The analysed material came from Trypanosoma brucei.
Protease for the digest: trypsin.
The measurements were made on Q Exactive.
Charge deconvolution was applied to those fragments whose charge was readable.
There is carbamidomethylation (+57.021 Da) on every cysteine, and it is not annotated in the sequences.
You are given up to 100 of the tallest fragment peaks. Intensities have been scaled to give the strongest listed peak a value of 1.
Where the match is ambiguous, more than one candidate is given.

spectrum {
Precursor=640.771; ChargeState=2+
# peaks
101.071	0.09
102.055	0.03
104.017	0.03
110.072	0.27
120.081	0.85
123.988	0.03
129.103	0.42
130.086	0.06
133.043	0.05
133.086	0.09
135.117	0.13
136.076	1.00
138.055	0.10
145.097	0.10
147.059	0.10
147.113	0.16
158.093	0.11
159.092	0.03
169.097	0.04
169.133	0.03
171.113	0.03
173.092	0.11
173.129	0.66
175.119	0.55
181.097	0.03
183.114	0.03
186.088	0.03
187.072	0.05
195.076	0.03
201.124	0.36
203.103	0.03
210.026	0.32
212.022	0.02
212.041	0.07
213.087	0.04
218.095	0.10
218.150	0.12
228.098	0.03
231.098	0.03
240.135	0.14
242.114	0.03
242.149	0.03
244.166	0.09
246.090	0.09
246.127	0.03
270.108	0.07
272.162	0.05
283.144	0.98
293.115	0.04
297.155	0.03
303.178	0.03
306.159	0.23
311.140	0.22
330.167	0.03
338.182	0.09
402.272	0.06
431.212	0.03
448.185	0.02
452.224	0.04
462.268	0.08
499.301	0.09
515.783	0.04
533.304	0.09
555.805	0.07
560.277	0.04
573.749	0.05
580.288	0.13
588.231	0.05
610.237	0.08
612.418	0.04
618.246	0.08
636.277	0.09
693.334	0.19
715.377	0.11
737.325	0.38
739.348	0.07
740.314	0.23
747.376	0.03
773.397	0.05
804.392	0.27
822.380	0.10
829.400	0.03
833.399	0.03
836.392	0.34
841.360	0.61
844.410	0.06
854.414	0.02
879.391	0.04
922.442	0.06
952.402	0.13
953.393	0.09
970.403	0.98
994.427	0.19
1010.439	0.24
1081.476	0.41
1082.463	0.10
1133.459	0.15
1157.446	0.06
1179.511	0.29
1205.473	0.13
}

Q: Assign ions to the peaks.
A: 101.071: imm(Q); 102.055: imm(E); 120.081: imm(F); 133.043: imm(C(cam)); 136.076: imm(Y); 158.093: y1-NH3; 175.119: y1; 203.103: internal ET-CO; 213.087: internal ET-H2O; 231.098: internal ET; 283.144: a2; 293.115: internal YE; 311.140: b2; 338.182: y2; 452.224: y3; 580.288: y4; 740.314: y5; 841.360: y6; 952.402: y7-H2O; 970.403: y7; 1133.459: y8

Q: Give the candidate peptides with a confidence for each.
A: FYETCQNYR
Reliability: 99%